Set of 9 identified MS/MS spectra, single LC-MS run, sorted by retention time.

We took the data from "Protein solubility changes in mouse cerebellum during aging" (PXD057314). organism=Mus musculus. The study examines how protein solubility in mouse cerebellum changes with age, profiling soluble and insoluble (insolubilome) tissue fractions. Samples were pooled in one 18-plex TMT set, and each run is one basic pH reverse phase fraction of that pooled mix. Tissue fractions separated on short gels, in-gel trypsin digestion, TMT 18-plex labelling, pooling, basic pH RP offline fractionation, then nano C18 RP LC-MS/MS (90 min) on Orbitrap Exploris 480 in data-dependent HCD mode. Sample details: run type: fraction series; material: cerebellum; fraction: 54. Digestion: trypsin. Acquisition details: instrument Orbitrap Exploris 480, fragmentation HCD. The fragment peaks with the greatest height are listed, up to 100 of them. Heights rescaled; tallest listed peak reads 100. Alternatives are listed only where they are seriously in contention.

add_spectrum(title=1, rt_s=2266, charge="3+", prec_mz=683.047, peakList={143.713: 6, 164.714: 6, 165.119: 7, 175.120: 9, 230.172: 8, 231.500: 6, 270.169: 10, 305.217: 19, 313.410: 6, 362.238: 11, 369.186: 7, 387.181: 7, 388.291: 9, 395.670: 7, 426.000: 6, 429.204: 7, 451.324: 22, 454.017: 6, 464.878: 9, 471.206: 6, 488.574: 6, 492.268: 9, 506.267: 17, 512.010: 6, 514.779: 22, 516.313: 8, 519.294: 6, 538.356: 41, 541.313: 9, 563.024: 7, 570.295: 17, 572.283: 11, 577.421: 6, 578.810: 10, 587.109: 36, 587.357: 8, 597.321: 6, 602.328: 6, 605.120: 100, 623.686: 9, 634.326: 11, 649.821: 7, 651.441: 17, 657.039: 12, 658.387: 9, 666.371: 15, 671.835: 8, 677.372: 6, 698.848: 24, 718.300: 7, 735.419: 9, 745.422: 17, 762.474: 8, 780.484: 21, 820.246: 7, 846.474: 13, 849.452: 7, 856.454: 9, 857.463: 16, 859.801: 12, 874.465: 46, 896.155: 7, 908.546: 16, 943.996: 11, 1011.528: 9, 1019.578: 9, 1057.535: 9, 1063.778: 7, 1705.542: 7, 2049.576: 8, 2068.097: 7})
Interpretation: (+304.21)-GPGAASEHQQEISK(+304.21)
ID confidence: 99%
Fragment matches:
* 305.22 = cleaved tag
* 362.24 = b1+
* 451.32 = y1+
* 506.27 = b8++
* 516.31 = b3+
* 538.36 = y2+
* 570.30 = b9++
* 587.36 = b4+
* 634.33 = b10++
* 651.44 = y3+
* 658.39 = b5+
* 677.37 = precursor-NH3+++
* 698.85 = b11++
* 745.42 = b6+
* 762.47 = y4-H2O+
* 780.48 = y4+
* 846.47 = a7+
* 856.45 = b7-H2O+
* 874.47 = b7+
* 908.55 = y5+
* 1011.53 = b8+
* 1019.58 = y6-NH3+

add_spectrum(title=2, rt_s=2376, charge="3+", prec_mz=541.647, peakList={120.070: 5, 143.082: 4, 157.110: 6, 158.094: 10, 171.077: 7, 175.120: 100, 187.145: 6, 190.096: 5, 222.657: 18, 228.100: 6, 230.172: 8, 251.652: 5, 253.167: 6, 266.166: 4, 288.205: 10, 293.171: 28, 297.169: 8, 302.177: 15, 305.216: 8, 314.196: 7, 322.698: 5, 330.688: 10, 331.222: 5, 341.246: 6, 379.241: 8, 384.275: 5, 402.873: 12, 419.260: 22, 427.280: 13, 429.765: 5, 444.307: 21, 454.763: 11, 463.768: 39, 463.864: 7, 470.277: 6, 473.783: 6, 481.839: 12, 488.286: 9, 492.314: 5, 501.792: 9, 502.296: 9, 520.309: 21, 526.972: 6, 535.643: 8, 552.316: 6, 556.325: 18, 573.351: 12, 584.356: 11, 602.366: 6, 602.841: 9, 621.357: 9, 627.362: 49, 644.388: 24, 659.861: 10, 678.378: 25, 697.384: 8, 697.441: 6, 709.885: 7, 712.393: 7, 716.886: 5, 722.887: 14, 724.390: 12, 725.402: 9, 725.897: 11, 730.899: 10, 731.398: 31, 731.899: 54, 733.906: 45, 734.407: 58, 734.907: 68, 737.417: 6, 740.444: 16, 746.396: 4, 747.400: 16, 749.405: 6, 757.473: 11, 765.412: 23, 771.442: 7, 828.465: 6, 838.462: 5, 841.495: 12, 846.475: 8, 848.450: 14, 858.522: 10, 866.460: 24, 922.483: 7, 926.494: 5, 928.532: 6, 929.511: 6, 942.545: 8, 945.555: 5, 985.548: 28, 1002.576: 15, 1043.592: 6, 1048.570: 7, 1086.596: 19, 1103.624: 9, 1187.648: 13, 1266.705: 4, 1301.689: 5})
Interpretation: (+304.21)-NTTGSTIAEIRR
ID confidence: 99%
Fragment matches:
* 157.11 = y1-H2O+
* 158.09 = y1-NH3+
* 175.12 = y1+
* 222.66 = y3++
* 305.22 = cleaved tag
* 314.20 = y2-NH3+
* 322.70 = y5++
* 331.22 = y2+
* 379.24 = y6++
* 419.26 = b1+
* 427.28 = y3-NH3+
* 429.77 = y7++
* 444.31 = y3+
* 470.28 = internal-AEIR
* 492.31 = a2+
* 501.79 = y9++
* 502.30 = b2-H2O+
* 520.31 = b2+
* 535.64 = precursor-H2O+++
* 552.32 = y10++
* 556.33 = y4-NH3+
* 573.35 = y4+
* 602.84 = y11++
* 621.36 = b3+
* 627.36 = y5-NH3+
* 644.39 = y5+
* 678.38 = b4+
* 737.42 = a5+
* 740.44 = y6-NH3+
* 747.40 = b5-H2O+
* 757.47 = y6+
* 765.41 = b5+
* 838.46 = a6+
* 841.50 = y7-NH3+
* 848.45 = b6-H2O+
* 858.52 = y7+
* 866.46 = b6+
* 928.53 = y8-NH3+
* 945.56 = y8+
* 985.55 = y9-NH3+
* 1002.58 = y9+
* 1086.60 = y10-NH3+
* 1103.62 = y10+
* 1187.65 = y11-NH3+

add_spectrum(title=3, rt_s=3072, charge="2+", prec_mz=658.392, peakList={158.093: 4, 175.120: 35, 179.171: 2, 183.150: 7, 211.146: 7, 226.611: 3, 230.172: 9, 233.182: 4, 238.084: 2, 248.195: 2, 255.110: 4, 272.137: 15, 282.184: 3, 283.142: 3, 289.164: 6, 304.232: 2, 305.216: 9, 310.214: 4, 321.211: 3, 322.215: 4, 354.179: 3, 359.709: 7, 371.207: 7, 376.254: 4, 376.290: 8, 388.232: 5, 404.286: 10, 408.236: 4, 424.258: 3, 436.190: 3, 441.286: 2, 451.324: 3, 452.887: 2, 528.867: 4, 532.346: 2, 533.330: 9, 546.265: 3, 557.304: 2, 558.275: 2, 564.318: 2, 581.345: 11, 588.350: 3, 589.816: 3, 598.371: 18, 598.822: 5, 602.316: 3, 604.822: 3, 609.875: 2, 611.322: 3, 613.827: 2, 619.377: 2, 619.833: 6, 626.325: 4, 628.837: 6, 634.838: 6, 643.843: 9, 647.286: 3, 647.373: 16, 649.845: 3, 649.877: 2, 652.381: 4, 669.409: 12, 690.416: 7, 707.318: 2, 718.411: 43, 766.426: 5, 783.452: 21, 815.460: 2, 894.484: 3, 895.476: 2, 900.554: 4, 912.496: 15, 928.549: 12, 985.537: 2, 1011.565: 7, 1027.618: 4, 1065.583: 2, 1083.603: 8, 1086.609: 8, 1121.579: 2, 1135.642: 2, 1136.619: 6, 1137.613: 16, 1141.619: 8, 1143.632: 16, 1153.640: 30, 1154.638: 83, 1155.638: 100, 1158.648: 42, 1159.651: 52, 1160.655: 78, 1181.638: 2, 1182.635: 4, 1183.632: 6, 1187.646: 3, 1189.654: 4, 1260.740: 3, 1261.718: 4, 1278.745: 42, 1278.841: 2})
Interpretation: (+304.21)-VENAPIVNR
ID confidence: 99%
Fragment matches:
* 158.09 = y1-NH3+
* 175.12 = y1+
* 272.14 = y2-NH3+
* 282.18 = internal-API
* 283.14 = internal-NAP
* 289.16 = y2+
* 305.22 = cleaved tag
* 310.21 = internal-PIV
* 371.21 = y3-NH3+
* 376.29 = a1+
* 388.23 = y3+
* 404.29 = b1+
* 424.26 = internal-PIVN
* 533.33 = b2+
* 581.35 = y5-NH3+
* 598.37 = y5+
* 619.38 = a3+
* 647.37 = b3+
* 649.88 = precursor-NH3++
* 652.38 = y6-NH3+
* 669.41 = y6+
* 690.42 = a4+
* 718.41 = b4+
* 766.43 = y7-NH3+
* 783.45 = y7+
* 815.46 = b5+
* 894.48 = y8-H2O+
* 895.48 = y8-NH3+
* 900.55 = a6+
* 912.50 = y8+
* 928.55 = b6+
* 1027.62 = b7+

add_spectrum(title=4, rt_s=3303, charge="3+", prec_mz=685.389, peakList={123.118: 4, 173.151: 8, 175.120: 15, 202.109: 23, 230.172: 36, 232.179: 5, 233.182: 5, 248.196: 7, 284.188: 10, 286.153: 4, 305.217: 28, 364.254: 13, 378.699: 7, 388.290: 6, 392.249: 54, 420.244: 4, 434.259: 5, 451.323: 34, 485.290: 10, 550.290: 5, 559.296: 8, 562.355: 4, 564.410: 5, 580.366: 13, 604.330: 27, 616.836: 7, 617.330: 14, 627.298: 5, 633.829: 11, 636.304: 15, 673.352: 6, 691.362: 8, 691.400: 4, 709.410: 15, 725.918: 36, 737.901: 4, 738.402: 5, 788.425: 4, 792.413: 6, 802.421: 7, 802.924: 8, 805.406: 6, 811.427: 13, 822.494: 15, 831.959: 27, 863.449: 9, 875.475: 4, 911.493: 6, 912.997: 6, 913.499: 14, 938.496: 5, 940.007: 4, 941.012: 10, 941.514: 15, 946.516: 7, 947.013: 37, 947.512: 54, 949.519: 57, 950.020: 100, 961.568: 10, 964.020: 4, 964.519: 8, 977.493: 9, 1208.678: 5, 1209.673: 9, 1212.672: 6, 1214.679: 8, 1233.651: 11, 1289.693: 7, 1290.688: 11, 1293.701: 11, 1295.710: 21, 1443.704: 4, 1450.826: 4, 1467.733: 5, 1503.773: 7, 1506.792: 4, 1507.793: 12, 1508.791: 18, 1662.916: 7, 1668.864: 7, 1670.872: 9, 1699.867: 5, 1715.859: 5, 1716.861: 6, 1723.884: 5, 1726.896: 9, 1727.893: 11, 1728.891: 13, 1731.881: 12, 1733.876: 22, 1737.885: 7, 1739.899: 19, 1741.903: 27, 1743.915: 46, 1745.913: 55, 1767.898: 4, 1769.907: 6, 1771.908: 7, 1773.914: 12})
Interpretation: (+304.21)-SPDSTANVRIEEK(+304.21)
ID confidence: 99%
Fragment matches:
* 305.22 = cleaved tag
* 364.25 = a1+
* 392.25 = b1+
* 451.32 = y1+
* 562.36 = y2-H2O+
* 580.37 = y2+
* 604.33 = b3+
* 616.84 = b9++
* 673.35 = b4-H2O+
* 691.36 = b4+
* 691.40 = y3-H2O+
* 709.41 = y3+
* 725.92 = y10++
* 737.90 = b11++
* 738.40 = b11++ isotope
* 792.41 = b5+
* 802.42 = b12++
* 802.92 = b12++ isotope
* 822.49 = y4+
* 831.96 = y12++
* 863.45 = b6+
* 961.57 = y5-NH3+
* 977.49 = b7+
* 1450.83 = y10+
* 1662.92 = y12+

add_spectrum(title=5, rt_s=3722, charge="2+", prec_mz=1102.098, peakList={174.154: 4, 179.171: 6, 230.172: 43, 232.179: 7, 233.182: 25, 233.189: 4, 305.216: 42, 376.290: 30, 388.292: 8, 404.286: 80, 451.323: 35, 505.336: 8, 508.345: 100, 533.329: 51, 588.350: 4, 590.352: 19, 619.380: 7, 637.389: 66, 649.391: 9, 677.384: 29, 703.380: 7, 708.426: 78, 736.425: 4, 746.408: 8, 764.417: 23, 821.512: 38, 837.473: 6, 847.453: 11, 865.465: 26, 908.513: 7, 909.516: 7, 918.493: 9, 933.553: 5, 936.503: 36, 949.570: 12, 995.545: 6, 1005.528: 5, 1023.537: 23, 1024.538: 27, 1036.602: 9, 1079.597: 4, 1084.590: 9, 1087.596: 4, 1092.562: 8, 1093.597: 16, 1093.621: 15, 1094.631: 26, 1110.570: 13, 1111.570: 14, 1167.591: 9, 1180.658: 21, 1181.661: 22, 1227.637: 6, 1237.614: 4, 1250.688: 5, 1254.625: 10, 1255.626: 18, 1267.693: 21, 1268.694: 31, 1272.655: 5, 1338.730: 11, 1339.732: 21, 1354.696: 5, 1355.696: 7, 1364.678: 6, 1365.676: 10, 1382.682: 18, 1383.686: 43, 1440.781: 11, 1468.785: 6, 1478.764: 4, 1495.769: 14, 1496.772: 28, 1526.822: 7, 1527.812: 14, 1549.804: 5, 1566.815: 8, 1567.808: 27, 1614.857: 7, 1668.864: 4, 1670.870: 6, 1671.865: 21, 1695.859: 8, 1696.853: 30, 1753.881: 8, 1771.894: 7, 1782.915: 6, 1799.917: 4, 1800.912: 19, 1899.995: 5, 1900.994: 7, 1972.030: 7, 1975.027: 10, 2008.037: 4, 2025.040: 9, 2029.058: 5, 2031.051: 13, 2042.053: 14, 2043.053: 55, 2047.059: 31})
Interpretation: (+304.21)-VEGSSTASSGSQLAEGK(+304.21)
ID confidence: 99%
Fragment matches:
* 305.22 = cleaved tag
* 376.29 = a1+
* 404.29 = b1+
* 451.32 = y1+
* 505.34 = a2+
* 508.35 = y2+
* 533.33 = b2+
* 590.35 = b3+
* 619.38 = y3-H2O+
* 637.39 = y3+
* 649.39 = a4+
* 677.38 = b4+
* 708.43 = y4+
* 736.43 = a5+
* 746.41 = b5-H2O+
* 764.42 = b5+
* 821.51 = y5+
* 837.47 = a6+
* 847.45 = b6-H2O+
* 865.47 = b6+
* 908.51 = a7+
* 909.52 = a7+ isotope
* 918.49 = b7-H2O+
* 936.50 = b7+
* 949.57 = y6+
* 995.55 = a8+
* 1005.53 = b8-H2O+
* 1023.54 = b8+
* 1024.54 = b8+ isotope
* 1036.60 = y7+
* 1092.56 = b9-H2O+
* 1093.62 = y8+
* 1110.57 = b9+
* 1111.57 = b9+ isotope
* 1167.59 = b10+
* 1180.66 = y9+
* 1181.66 = y9+ isotope
* 1254.63 = b11+
* 1267.69 = y10+
* 1268.69 = y10+ isotope
* 1338.73 = y11+
* 1354.70 = a12+
* 1355.70 = a12+ isotope
* 1364.68 = b12-H2O+
* 1365.68 = b12-H2O+ isotope
* 1382.68 = b12+
* 1495.77 = b13+
* 1526.82 = y13+
* 1566.82 = b14+
* 1670.87 = y15+
* 1695.86 = b15+
* 1799.92 = y16+

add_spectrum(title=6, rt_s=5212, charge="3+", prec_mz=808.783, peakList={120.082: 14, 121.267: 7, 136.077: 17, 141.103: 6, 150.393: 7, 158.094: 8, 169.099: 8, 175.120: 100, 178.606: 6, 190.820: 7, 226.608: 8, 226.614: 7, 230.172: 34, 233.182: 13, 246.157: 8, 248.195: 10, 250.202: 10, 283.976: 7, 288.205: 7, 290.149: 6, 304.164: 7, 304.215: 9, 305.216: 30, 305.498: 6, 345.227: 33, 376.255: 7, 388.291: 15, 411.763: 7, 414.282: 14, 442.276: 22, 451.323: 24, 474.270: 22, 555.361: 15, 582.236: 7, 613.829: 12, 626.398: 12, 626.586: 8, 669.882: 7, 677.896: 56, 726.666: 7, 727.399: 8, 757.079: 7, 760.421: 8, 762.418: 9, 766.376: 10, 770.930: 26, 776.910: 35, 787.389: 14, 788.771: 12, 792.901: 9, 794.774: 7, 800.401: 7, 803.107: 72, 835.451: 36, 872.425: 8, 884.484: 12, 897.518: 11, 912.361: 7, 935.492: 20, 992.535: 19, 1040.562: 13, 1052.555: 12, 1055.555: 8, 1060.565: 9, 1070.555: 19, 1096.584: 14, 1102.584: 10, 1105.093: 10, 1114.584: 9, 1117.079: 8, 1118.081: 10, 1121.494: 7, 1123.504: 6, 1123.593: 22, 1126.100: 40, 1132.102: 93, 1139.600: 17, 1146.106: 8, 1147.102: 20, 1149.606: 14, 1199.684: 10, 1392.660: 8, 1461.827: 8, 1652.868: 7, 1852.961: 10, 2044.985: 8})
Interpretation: (+304.21)-HIAEEADRK(+304.21)YEEVAR
ID confidence: 99%
Fragment matches:
* 136.08 = Imm-Y
* 158.09 = y1-NH3+
* 175.12 = y1+
* 246.16 = y2+
* 305.22 = cleaved tag
* 345.23 = y3+
* 414.28 = a1+
* 442.28 = b1+
* 474.27 = y4+
* 555.36 = b2+
* 613.83 = b8++
* 626.40 = b3+
* 677.90 = y8++
* 762.42 = y10-NH3++
* 766.38 = y6+
* 770.93 = y10++
* 803.11 = precursor-NH3+++
* 835.45 = y11++
* 884.48 = b5+
* 935.49 = y13++
* 1040.56 = b12++
* 1070.56 = b7+
* 1652.87 = y11-NH3+
* 1852.96 = y13-NH3+

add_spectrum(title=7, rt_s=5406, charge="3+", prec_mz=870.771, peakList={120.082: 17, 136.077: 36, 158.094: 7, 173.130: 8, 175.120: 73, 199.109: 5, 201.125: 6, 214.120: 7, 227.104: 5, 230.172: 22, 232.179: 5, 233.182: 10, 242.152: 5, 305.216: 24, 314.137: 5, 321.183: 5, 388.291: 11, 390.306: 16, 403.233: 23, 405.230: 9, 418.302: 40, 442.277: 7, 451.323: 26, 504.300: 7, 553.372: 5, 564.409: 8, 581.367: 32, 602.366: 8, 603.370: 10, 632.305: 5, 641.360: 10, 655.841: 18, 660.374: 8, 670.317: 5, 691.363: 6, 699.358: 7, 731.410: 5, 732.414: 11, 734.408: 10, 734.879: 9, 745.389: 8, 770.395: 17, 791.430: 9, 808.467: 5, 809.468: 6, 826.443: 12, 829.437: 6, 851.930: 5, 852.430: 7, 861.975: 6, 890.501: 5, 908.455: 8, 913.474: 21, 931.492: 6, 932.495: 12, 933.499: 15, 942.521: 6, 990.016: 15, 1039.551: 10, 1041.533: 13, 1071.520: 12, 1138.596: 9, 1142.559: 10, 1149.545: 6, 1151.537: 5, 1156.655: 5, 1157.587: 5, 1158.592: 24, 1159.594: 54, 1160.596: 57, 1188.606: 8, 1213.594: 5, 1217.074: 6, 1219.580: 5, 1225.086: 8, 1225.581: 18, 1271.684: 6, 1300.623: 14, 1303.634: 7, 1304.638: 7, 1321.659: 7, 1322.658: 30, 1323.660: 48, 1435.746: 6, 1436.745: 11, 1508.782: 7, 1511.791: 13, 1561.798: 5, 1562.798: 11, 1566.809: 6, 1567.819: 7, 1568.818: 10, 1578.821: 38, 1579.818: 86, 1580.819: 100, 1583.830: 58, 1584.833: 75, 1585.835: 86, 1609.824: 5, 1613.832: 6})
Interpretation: (+304.21)-SREYQLNDSAAYYLNDLDR
ID confidence: 99%
Fragment matches:
* 136.08 = Imm-Y
* 158.09 = y1-NH3+
* 175.12 = y1+
* 305.22 = cleaved tag
* 403.23 = y3+
* 632.31 = y5+
* 655.84 = b8++
* 660.37 = b3-NH3+
* 699.36 = b9++
* 734.88 = b10++
* 745.39 = y6+
* 770.40 = b11++
* 851.93 = b12++
* 852.43 = b12++ isotope
* 908.46 = y7+
* 1071.52 = y8+
* 1142.56 = y9+
* 1213.59 = y10+
* 1300.62 = y11+
Likely interfering peptide: (+304.21)-LYPEAEEIGASVR, 2+, precursor 869.48. Ions: b2+ 581.37, y6+ 602.37, y7+ 731.41, y9+ 931.49, y11+ 1157.59

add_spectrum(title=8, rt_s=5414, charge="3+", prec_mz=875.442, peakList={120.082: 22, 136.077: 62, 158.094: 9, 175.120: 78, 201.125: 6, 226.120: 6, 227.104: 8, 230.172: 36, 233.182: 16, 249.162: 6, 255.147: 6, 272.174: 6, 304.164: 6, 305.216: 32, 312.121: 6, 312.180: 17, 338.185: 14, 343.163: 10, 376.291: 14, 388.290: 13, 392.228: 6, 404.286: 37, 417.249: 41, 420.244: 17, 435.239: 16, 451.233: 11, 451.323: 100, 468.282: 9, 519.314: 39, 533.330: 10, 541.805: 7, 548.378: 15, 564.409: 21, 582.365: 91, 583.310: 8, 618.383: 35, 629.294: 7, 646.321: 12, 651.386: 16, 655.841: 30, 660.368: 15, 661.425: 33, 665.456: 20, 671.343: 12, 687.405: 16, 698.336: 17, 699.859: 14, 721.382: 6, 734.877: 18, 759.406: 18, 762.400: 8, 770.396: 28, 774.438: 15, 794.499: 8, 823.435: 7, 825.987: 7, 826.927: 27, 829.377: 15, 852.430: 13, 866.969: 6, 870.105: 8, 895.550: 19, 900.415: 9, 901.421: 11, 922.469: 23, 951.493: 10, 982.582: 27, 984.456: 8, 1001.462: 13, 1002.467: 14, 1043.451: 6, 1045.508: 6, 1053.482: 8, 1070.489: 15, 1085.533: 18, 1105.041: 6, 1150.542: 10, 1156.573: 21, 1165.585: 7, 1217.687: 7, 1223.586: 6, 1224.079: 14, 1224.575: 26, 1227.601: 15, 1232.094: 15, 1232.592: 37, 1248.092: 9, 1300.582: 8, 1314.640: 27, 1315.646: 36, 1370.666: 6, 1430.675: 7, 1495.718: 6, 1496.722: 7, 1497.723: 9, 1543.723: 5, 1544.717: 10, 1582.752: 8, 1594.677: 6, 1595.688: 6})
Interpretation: (+304.21)-SREYQLNDSAAYYLNDLER
ID confidence: 99%
Fragment matches:
* 136.08 = Imm-Y
* 158.09 = y1-NH3+
* 175.12 = y1+
* 304.16 = y2+
* 305.22 = cleaved tag
* 343.16 = internal-LND
* 417.25 = y3+
* 629.29 = y5-NH3+
* 646.32 = y5+
* 655.84 = b8++
* 660.37 = b3-NH3+
* 734.88 = b10++
* 759.41 = y6+
* 770.40 = b11++
* 823.44 = b4-NH3+
* 922.47 = y7+
* 951.49 = b5-NH3+
* 1085.53 = y8+
* 1156.57 = y9+
* 1227.60 = y10+
* 1314.64 = y11+
* 1315.65 = y11+ isotope
* 1543.72 = y13+

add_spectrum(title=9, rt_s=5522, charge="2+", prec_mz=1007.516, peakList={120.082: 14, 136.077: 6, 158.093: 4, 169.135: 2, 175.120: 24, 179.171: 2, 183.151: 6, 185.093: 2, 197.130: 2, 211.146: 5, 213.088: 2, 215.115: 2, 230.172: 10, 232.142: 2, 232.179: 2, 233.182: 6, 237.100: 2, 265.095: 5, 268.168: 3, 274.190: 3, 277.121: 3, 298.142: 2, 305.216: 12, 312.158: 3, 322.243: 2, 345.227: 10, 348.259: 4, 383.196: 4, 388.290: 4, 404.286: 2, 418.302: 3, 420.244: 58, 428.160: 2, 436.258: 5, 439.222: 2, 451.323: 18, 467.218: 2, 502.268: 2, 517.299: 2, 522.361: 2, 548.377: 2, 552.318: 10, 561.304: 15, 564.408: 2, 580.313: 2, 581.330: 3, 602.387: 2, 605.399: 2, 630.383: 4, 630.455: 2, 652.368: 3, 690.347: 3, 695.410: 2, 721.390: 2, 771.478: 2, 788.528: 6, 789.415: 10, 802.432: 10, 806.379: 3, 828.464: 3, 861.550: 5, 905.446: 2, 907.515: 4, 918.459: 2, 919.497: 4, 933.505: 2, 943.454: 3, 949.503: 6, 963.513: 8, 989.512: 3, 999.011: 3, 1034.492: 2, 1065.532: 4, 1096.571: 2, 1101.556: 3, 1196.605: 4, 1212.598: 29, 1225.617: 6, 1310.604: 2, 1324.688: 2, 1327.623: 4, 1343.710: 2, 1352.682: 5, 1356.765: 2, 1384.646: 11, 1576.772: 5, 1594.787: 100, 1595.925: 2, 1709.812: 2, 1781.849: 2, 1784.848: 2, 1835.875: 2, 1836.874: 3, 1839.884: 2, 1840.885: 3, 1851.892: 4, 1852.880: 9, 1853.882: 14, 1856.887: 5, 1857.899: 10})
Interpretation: (+304.21)-DPLGDFFEVESELGR
ID confidence: 99%
Fragment matches:
* 120.08 = Imm-F
* 158.09 = y1-NH3+
* 175.12 = y1+
* 183.15 = internal-PL-CO
* 211.15 = internal-PL
* 215.12 = y2-NH3+
* 232.14 = y2+
* 268.17 = internal-PLG
* 277.12 = internal-FE
* 305.22 = cleaved tag
* 345.23 = y3+
* 383.20 = internal-PLGD
* 420.24 = b1+
* 517.30 = b2+
* 561.30 = y5+
* 602.39 = a3+
* 630.38 = b3+
* 690.35 = y6+
* 789.42 = y7+
* 802.43 = b5+
* 918.46 = y8+
* 949.50 = b6+
* 999.01 = precursor-NH3++
* 1065.53 = y9+
* 1096.57 = b7+
* 1212.60 = y10+
* 1225.62 = b8+
* 1310.60 = y11-NH3+
* 1324.69 = b9+
* 1327.62 = y11+
* 1384.65 = y12+
* 1576.77 = y14-H2O+
* 1594.79 = y14+